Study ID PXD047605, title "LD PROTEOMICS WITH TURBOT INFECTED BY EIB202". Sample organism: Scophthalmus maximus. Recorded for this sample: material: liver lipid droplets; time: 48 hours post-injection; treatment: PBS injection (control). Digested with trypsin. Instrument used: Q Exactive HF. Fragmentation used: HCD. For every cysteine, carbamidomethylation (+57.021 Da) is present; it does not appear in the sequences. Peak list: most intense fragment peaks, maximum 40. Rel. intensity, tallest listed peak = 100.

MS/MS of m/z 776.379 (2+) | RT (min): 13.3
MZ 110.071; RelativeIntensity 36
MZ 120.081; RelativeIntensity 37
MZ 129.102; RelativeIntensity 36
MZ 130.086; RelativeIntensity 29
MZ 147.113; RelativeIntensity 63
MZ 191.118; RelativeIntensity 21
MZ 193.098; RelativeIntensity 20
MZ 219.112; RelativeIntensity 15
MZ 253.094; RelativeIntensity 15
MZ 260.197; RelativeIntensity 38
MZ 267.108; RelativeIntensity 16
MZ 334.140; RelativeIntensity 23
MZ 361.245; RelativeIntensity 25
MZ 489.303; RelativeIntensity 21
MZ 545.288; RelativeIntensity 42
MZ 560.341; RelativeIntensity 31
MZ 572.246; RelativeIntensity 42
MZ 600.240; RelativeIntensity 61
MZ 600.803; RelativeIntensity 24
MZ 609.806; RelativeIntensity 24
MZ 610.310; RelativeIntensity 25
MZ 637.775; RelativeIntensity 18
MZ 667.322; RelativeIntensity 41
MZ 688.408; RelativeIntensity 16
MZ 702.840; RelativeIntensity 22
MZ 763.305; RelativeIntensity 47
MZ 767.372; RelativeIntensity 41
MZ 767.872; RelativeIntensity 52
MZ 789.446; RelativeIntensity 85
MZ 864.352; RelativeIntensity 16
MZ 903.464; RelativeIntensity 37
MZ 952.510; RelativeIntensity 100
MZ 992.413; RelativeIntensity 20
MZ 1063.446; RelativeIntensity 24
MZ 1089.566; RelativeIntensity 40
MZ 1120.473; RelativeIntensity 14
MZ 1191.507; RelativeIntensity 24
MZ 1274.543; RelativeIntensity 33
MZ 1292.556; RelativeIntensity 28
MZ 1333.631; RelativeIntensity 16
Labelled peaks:
147.113 → y1 +K
260.197 → y2 +I
361.245 → y3 +T
489.303 → y5 +GA
560.341 → y6 +A
789.446 → y8 +TQ
952.510 → y9 +Y
1089.566 → y10 +H
545.288 → y10^2
609.806 → y11^2 +E
1333.631 → y12 +D
667.322 → y12^2
702.840 → y13^2 +A
219.112 → b2 +FA
334.140 → b3 +D
600.240 → b5 +EH
763.305 → b6 +Y
864.352 → b7 +T
992.413 → b8 +Q
1063.446 → b9 +A
1120.473 → b10 +G
1191.507 → b11 +A
1292.556 → b12 +T
129.102 → y1-H2O
130.086 → y1-NH3
600.803 → y11-H2O^2
1274.543 → b12-H2O
637.775 → b12-H2O^2
191.118 → a2
572.246 → a5
767.372 → precursor-H2O^2
267.108 → int. EH
110.071 → immonium H
120.081 → immonium F
610.310 → y11^2 isotope
767.872 → precursor-H2O^2 isotope
Best match: FADEHYTQAGATIK, near certain, 99%
PTMs: none
Chemical formula: C69H102N18O23
Monoisotopic mass: 1550.7365 Da
Intensity explained: 93%
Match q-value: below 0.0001
Residues the ladder does not order: none